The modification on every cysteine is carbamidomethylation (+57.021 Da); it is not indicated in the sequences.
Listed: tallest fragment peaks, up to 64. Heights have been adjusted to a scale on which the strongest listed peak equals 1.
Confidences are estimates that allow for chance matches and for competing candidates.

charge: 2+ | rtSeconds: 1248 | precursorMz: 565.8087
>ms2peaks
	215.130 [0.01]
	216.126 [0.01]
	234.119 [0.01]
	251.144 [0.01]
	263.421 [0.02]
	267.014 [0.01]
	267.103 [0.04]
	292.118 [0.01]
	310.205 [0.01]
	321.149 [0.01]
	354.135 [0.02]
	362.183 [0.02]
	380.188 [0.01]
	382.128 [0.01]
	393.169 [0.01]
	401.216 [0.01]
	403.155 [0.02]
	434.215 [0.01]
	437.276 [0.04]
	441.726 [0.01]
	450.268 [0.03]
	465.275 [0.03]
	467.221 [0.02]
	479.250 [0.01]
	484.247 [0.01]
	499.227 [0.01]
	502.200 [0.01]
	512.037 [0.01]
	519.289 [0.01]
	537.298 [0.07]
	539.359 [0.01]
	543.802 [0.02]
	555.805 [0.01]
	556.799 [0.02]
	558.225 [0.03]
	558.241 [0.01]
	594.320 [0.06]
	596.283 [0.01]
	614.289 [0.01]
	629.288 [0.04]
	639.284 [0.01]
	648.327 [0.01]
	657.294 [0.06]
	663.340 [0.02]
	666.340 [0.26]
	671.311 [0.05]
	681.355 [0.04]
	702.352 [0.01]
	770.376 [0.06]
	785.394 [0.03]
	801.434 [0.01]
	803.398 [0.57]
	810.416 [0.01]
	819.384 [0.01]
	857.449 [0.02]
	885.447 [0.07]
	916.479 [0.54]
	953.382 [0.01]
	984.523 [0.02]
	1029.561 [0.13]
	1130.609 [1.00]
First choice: TIIHESFGVK
Confidence: 99%
PTMs: none; Molecular formula: C52H83N13O15; Monoisotopic mass: 1129.6132 Da; Precursor error: -9.1 ppm; Matched intensity: 81%; Bonds covered: 8 of 9; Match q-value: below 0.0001; Observed mass: 1129.603 Da; Order not shown by the fragments: F7-G8
Peak assignments: {"310.205": "b3-H2O", "354.135": "int. HES", "380.188": "int. IHE", "434.215": "b8-H2O++", "450.268": "y4", "465.275": "b4", "467.221": "int. IHES", "519.289": "y5-H2O", "537.298": "y5", "556.799": "parent-H2O++", "594.320": "b5", "648.327": "y6-H2O", "663.340": "b6-H2O", "666.340": "y6", "681.355": "b6", "785.394": "y7-H2O", "803.398": "y7", "810.416": "b7-H2O", "857.449": "a8", "885.447": "b8", "916.479": "y8", "984.523": "b9", "1029.561": "y9", "1130.609": "parent"}

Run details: Cleavage enzyme: trypsin.